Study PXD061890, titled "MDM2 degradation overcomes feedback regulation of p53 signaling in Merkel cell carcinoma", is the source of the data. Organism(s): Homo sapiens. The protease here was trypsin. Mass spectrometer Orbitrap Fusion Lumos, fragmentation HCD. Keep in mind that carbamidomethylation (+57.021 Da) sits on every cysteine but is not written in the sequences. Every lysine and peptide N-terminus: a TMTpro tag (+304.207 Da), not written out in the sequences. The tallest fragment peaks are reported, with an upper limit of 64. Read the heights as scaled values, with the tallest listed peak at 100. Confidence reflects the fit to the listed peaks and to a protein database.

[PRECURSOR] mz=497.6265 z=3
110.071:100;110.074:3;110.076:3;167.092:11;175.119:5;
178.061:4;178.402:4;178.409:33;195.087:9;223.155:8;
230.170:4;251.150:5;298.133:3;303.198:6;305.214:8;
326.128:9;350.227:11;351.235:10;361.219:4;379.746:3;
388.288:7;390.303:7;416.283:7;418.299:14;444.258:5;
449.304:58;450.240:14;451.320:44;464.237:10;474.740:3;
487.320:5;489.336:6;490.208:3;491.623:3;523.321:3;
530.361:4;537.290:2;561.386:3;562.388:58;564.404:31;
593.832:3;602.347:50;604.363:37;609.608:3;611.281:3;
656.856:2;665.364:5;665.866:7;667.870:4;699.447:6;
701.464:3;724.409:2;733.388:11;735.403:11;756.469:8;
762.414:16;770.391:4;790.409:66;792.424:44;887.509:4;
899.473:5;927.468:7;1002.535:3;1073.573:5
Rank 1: no peptide assigned
Observed mass: 1489.858 Da